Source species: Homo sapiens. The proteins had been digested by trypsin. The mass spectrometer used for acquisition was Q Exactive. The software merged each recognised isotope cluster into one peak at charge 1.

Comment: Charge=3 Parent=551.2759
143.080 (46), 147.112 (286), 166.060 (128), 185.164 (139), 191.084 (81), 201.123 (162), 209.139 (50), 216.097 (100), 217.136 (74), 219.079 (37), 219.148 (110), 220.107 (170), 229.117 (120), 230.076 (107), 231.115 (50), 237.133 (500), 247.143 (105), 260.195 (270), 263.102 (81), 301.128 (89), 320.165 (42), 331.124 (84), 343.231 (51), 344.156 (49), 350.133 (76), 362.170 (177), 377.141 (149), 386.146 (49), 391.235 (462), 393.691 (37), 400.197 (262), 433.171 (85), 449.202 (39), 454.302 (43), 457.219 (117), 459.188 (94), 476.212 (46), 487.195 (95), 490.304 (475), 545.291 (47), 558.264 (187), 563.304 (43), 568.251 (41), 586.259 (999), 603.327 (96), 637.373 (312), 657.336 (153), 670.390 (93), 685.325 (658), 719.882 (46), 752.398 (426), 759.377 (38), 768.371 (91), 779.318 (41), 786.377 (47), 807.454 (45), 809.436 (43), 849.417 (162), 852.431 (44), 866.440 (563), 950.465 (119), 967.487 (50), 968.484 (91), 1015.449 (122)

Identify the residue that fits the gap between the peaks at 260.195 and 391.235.
The gap equals 131.040 and corresponds to methionine (M), which has a residue mass of 131.040.

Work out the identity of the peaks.
147.112,y1+
260.195,y2+
391.235,y3+
490.304,y4+
637.373,y5+
752.398,y6+
866.440,y7+
967.487,y8+
237.133,b2+
400.197,b3+
457.219,b4+
586.259,b5+
685.325,b6+
786.377,b7+
393.691,b7++
1015.449,b9+
849.417,y7-NH3+
950.465,y8-NH3+
220.107,b4-H2O++
568.251,b5-H2O+
768.371,b7-H2O+
209.139,a2+
558.264,a5+
657.336,a6+
201.123,internal VT
216.097,internal TN
219.148,internal FV-CO
229.117,internal EV
230.076,internal ND
231.115,internal VM
247.143,internal FV
263.102,internal DF
301.128,internal HY
331.124,internal TND
350.133,internal YGE
362.170,internal DFV
377.141,internal NDF
449.202,internal YGEV
476.212,internal NDFV
487.195,internal HYGE

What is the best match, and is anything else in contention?
VHYGEVTNDFVMLK, very strong

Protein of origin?
Large ribosomal subunit protein uL3 (RPL3, P39023), residues 321 to 334.

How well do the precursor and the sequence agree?
A theoretical m/z of 551.2765 puts the error at -1.0 ppm.